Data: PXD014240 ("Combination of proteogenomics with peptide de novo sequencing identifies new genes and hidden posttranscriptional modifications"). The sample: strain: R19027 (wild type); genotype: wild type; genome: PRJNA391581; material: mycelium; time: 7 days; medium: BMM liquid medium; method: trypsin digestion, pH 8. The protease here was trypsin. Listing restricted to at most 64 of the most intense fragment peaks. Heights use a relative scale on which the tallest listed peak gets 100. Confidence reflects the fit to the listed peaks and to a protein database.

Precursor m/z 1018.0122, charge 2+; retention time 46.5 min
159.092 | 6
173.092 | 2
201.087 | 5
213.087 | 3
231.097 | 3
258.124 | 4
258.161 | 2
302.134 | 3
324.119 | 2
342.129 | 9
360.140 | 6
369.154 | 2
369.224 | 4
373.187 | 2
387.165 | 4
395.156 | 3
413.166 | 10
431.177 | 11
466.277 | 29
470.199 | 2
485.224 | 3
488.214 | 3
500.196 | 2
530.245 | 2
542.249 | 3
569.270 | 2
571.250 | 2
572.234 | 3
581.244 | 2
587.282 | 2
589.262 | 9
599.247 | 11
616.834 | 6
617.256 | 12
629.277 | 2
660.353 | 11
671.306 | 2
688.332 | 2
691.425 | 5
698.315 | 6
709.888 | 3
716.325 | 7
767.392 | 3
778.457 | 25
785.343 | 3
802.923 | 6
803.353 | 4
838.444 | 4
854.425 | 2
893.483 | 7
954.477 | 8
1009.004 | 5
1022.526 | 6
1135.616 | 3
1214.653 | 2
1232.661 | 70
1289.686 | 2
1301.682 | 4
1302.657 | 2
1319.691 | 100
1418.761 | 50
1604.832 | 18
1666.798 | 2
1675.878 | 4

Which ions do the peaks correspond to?
1319.691: y12, 1232.661: y11, 1418.761: y13, 466.277: y4, 778.457: y7, 1604.832: y14, 617.256: b5, 599.247: b5-H2O, 431.177: b4, 660.353: y12++, 413.166: b4-H2O, 589.262: a5, 342.129: b3-H2O, 716.325: b6, 893.483: y8, 616.834: y11++, 1022.526: y9, 360.140: b3, 802.923: y14++, 159.092: W immonium, 698.315: b6-H2O, 1009.004: prec-H2O++, 691.425: y6, 201.087: int. EA, 369.224: y3, 838.444: y15++, 258.124: int. AW, 1301.682: y12-H2O, 387.165: int. EAW, 803.353: b7, 1675.878: y15, 213.087: b2-H2O, 709.888: y13++, 785.343: b7-H2O, 302.134: int. TEA, 542.249: int. PIEDS, 488.214: int. TEAW, 1135.616: y10, 231.097: b2, 173.092: int. EA-CO, 688.332: a6, 1302.657: y12-NH3, 1666.798: b15, 1214.653: y11-H2O, 373.187: int. WVS, 369.154: int. EAW-H2O

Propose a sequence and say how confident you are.
ETEAWVSPIEDSPKPPPR (0.99)

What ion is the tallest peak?
You are looking at y12 at m/z 1319.691, which corresponds to the last 12 residues (SPIEDSPKPPPR), charge 1+.

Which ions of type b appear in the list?
b2, b3, b4, b5, b6, b7 and b15.

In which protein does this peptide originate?
6-phosphogluconolactonase (SMACR_00174, A0A8S8ZIU3), residues 172 to 189.